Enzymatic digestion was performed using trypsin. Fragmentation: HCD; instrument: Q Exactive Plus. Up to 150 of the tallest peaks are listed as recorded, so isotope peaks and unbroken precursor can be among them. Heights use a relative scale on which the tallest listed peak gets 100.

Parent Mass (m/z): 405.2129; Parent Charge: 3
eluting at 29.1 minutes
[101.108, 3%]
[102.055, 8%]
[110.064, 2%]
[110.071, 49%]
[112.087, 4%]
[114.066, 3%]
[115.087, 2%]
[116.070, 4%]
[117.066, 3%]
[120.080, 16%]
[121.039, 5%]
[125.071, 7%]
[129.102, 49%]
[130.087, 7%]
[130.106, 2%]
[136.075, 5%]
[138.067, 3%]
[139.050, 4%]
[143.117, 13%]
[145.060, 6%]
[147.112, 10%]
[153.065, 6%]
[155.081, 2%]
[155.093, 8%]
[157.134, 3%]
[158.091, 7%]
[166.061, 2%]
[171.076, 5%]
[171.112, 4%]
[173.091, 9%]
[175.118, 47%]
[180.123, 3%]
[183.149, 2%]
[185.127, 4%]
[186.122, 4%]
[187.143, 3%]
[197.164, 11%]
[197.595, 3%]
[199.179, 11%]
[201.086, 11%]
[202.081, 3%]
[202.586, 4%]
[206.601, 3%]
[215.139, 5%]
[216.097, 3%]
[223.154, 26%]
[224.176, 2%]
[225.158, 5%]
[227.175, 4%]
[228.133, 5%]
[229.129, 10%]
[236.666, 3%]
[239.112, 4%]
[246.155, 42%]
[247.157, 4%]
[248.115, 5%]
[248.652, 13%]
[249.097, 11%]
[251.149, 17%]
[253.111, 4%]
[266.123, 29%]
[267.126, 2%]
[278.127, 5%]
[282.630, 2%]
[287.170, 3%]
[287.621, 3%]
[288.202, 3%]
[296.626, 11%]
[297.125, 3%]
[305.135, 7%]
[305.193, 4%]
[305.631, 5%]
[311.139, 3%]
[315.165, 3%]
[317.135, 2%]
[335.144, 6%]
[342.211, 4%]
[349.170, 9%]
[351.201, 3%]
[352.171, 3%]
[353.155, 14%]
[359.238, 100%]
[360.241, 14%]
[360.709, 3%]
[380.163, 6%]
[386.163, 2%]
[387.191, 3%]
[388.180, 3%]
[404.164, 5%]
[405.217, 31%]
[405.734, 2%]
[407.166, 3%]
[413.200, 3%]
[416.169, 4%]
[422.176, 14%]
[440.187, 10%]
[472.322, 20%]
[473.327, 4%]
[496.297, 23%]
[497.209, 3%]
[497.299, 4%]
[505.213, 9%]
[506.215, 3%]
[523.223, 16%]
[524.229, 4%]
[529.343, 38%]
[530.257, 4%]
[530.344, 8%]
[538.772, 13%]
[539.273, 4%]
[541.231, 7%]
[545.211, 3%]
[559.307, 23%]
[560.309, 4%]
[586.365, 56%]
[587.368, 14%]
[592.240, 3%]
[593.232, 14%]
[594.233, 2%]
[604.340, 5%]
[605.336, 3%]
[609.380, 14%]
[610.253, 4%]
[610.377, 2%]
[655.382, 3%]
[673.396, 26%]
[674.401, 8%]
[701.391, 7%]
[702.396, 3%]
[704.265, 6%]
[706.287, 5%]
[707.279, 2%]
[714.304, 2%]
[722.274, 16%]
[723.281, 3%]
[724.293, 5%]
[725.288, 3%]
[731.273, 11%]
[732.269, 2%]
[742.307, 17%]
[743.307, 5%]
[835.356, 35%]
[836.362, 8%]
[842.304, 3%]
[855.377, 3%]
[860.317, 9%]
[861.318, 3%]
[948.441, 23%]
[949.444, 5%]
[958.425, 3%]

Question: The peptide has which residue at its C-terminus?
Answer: R, that is, arginine.

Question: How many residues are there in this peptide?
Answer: A total of 12 residues.

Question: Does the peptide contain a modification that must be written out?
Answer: No, none to report.

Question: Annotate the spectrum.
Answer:
mz,ion
175.118,y1
246.155,y2
359.238,y3
180.123,y3 2+
472.322,y4
236.666,y4 2+
529.343,y5
586.365,y6
673.396,y7
266.123,b2
353.155,b3
440.187,b4
541.231,b5
742.307,b8
158.091,y1-NH3
229.129,y2-NH3
342.211,y3-NH3
655.382,y7-H2O
248.115,b2-H2O
249.097,b2-NH3
335.144,b3-H2O
422.176,b4-H2O
523.223,b5-H2O
610.253,b6-H2O
305.631,b6-H2O 2+
724.293,b8-H2O
725.288,b8-NH3
117.066,SG-CO internal
143.117,GL-CO internal
145.060,SG internal
157.134,IA-CO internal
171.112,GL internal
185.127,IA internal
199.179,LI-CO internal
202.081,SGG internal
216.097,QS internal
227.175,LI internal
228.133,GGL internal
315.165,SGGL internal
110.071,H immonium
112.087,R-NH3 immonium
247.157,y2 isotope
267.126,b2 isotope
360.241,y3 isotope
473.327,y4 isotope
524.229,b5-H2O isotope
530.344,y5 isotope
587.368,y6 isotope
674.401,y7 isotope
743.307,b8 isotope

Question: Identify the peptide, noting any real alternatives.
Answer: HQSSTSGGLIAR, 99%

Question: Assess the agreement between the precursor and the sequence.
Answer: Error -3.5 ppm vs. calculated m/z 405.2143.